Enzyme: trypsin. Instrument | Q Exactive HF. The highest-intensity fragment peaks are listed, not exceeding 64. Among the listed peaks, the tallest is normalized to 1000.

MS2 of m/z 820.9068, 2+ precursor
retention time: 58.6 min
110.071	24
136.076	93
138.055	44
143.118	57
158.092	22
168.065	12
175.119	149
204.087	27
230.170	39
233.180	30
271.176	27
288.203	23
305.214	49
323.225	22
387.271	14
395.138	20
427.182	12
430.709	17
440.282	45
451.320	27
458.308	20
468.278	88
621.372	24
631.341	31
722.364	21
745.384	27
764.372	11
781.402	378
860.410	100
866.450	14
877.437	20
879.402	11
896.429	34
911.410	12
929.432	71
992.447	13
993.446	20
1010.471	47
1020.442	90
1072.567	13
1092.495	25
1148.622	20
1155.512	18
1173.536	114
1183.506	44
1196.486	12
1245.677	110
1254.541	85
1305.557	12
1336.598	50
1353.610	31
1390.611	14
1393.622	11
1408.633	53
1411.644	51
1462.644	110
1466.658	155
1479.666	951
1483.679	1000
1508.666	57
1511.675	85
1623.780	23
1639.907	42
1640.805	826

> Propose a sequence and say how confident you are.
[TMTpro]-YYNDC[Carbamidomethyl]YAVLR
Match probability: 0.99

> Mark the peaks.
175.12: y1+, 288.20: y2+, 387.27: y3+, 458.31: y4+, 621.37: y5+, 781.40: y6+, 896.43: y7+, 1010.47: y8+, 1173.54: y9+, 468.28: b1+, 631.34: b2+, 745.38: b3+, 860.41: b4+, 1020.44: b5+, 1183.51: b6+, 1254.54: b7+, 1353.61: b8+, 158.09: y1-NH3+, 271.18: y2-NH3+, 764.37: y6-NH3+, 879.40: y7-NH3+, 993.45: y8-NH3+, 440.28: a1+, 992.45: a5+, 1155.51: a6+, 1640.81: precursor+, 395.14: C[Carbamidomethyl]YA internal, 136.08: imm. Y, 305.21: intact tag